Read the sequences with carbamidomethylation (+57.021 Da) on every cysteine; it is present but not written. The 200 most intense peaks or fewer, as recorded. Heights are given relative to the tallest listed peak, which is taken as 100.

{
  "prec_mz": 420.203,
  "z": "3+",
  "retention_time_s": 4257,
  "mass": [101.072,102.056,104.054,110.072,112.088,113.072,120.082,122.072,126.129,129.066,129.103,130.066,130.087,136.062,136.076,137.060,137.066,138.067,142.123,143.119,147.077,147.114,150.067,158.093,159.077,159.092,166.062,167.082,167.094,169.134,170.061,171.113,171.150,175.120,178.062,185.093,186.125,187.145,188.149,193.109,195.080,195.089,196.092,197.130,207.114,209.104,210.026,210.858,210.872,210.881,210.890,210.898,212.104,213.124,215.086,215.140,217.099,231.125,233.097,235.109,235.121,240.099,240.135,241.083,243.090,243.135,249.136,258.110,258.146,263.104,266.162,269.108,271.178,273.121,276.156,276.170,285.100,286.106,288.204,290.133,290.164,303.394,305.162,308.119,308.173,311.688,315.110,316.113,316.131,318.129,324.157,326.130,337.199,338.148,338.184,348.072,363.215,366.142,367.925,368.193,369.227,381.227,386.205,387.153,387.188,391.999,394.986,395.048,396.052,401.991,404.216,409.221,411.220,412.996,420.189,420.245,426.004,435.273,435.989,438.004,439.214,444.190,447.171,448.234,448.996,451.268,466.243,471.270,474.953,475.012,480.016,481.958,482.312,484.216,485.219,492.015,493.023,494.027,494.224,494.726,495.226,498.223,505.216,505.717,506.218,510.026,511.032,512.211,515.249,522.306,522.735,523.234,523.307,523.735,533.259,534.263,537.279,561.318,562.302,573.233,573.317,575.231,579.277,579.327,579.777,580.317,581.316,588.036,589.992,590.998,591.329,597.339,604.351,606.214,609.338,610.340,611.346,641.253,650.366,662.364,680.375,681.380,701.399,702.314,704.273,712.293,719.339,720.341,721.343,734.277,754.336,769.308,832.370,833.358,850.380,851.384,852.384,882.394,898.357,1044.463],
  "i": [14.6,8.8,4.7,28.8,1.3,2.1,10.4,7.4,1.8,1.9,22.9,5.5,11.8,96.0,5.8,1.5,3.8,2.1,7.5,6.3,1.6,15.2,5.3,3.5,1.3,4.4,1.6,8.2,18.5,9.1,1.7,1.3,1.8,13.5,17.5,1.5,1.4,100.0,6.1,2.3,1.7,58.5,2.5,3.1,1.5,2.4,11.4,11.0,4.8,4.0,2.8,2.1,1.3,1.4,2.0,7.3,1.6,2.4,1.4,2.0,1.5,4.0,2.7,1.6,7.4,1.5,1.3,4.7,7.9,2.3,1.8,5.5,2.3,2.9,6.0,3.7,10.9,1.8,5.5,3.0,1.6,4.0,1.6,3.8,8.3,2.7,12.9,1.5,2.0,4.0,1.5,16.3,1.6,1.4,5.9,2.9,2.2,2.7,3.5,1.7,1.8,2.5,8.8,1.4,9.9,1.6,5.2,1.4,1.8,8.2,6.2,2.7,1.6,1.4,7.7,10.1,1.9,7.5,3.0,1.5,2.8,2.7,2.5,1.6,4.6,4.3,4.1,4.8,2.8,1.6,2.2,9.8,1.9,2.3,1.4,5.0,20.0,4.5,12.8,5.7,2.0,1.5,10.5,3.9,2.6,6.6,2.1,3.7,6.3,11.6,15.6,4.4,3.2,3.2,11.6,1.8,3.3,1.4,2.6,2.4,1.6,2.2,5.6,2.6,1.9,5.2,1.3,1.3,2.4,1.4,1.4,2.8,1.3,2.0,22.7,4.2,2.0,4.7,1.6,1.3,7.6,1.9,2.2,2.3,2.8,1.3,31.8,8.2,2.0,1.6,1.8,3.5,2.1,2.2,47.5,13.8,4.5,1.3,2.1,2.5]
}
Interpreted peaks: y1 (147.11); y2 (276.16); y3 (404.22); y4 (533.26); y5 (719.34); y6 (850.38); y7++ (494.22); y8 (1044.46); y8++ (522.74); y9++ (579.28); b2 (215.14); b4 (409.22); y1-H2O (129.10); y1-NH3 (130.09); y2-H2O (258.15); y3-H2O (386.21); y3-NH3 (387.19); y4-H2O (515.25); y5-NH3 (702.31); y6-H2O (832.37); y6-NH3 (833.36); b2-H2O (197.13); a2 (187.15); a4 (381.23); internal IGH (308.17); internal GHM (326.13); internal EQE (387.15); internal IGHM (439.21); internal WEQ (444.19); internal MWE (447.17); internal GHMW (512.21); internal WEQE (573.23); internal MWEQ (575.23); imm Q (101.07); imm E (102.06); imm M (104.05); imm H (110.07); imm W (159.09); a2 M+1 (188.15); y7++ M+1 (494.73); y7++ M+2 (495.23); y8++ M+1 (523.23); y8++ M+2 (523.74); y4 M+1 (534.26); y9++ M+1 (579.78); y5 M+1 (720.34); y5 M+2 (721.34); y6 M+1 (851.38); y6 M+2 (852.38)
Rank 1: TIGHMWEQEK
Estimated confidence: firm, 99%
Modifications: none
Molecular formula: C55H83N15O17S
Monoisotopic mass: 1257.5812 Da
Bonds covered: 9 of 9
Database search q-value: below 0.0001
Source protein: 5-demethoxyubiquinone hydroxylase, mitochondrial (Coq7, Q9W3W4)
Location: 85-94
Taxon: Drosophila melanogaster
Order taken from the database: none
Probable co-eluting peptide: KHAEIASSFIR (3+), giving y1 (175.12); b2 (266.16); y2 (288.20); b3 (337.20); y3 (435.27); b4 (466.24); y4 (522.31); b5 (579.33); y5 (609.34); b6 (650.37); y6 (680.38)

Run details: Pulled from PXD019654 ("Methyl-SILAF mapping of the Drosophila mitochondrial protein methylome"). The sample was prepared from Drosophila melanogaster. Protease used: trypsin. Fragmentation by HCD.